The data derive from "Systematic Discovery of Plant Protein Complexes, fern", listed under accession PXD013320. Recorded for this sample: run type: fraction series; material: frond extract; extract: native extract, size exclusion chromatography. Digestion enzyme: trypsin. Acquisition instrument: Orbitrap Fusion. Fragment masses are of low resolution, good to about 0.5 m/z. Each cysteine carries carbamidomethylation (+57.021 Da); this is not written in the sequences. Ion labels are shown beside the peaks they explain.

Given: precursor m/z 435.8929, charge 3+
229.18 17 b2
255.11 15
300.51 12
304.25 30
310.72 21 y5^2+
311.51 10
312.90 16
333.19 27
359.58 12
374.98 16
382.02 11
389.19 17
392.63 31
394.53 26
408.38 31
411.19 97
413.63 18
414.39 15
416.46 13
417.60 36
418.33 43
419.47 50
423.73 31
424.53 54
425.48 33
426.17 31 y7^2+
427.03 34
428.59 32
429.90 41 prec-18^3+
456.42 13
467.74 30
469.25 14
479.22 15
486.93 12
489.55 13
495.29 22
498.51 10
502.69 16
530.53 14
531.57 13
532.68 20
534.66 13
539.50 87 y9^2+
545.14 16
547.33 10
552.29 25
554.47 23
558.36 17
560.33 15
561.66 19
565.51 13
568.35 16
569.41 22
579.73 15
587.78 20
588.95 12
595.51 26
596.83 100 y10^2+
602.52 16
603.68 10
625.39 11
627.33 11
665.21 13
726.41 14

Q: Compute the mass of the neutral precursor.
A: 1304.657 Da = 3 × (m/z − 1.00728).

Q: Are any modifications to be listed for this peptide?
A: The answer is no.

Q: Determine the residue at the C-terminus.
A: That is arginine (R).

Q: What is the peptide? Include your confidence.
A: LDNLTETDTKR
Posterior probability: 90%
Runners-up: -

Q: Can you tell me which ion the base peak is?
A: Assignment for m/z 596.83: y10^2+, i.e. the last 10 residues (DNLTETDTKR), charge 2+.